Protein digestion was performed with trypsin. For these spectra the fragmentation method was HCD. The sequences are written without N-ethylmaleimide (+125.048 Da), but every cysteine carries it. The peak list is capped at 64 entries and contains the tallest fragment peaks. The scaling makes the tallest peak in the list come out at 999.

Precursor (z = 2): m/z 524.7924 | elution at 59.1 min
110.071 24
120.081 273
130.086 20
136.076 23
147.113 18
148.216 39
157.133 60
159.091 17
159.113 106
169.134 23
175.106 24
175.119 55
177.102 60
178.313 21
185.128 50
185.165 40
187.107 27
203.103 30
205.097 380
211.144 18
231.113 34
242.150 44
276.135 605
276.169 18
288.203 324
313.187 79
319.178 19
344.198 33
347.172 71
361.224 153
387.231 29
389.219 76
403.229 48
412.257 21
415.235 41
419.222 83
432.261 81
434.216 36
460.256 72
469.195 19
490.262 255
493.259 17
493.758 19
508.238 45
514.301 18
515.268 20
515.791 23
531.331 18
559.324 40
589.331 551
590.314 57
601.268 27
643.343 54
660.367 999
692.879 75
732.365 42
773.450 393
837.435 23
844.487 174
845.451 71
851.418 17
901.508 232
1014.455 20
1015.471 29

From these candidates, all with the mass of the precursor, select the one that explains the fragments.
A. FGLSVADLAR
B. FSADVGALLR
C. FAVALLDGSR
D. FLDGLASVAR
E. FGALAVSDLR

E
Counting the matched b and y ions gives 4 for A, 3 for B, 5 for C, 3 for D and 15 for E.

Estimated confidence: 99%
Labelled peaks: F immonium (120.081), int. AL-CO (157.133), int. VS-CO (159.113), y1 (175.119), a2 (177.102), int. AL (185.128), int. VS (187.107), b2 (205.097), int. GAL (242.150), b3 (276.135), y2 (288.203), int. GALA (313.187), a4 (361.224), y7++ (387.231), b4 (389.219), y3 (403.229), a5 (432.261), b5 (460.256), y4 (490.262), parent-H2O++ (515.791), a6 (531.331), b6 (559.324), y5 (589.331), y6-NH3 (643.343), y6 (660.367), y7 (773.450), y8 (844.487), y9 (901.508)